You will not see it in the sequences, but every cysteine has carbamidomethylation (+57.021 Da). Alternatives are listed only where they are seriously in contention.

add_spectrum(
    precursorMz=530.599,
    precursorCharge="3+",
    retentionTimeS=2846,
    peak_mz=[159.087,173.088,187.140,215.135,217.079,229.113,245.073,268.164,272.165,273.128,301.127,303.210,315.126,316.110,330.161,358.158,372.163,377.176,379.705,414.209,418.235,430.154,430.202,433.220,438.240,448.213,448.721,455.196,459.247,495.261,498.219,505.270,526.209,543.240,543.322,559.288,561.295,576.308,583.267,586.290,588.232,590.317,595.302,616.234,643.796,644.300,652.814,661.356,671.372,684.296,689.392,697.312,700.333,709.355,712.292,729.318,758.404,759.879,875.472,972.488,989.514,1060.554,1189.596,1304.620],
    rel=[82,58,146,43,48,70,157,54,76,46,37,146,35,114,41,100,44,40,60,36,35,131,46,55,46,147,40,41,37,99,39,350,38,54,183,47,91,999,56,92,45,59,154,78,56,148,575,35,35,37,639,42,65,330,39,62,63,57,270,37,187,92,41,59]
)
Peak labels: 268.164 is b3-H2O, 301.127 is int NW, 303.210 is y2, 358.158 is int IDE, 430.154 is int DEAN, 430.202 is int ASDR, 438.240 is y7²⁺, 495.261 is y8²⁺, 505.270 is y4, 576.308 is y5, 583.267 is b6-H2O, 586.290 is y10-H2O²⁺, 595.302 is y10²⁺, 644.300 is y11-NH3²⁺, 652.814 is y11²⁺, 689.392 is y6, 697.312 is b7-H2O, 709.355 is y12²⁺, 759.879 is y13²⁺, 875.472 is y7, 972.488 is y8-NH3, 989.514 is y8, 1060.554 is y9, 1189.596 is y10, 1304.620 is y11
Proposed sequence: ATIDEANWLASDRK [almost certain]
Share of listed intensity explained: 66%
Cleavages seen: 11 of 13
Taxon: Pseudomonas phage
Observed mass: 1588.775 Da
Stretches of unproven order: S11-D12, R13-K14

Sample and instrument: This sample is of Pseudomonas phage LUZ19 origin. Enzyme: trypsin. Source instrument: impact II.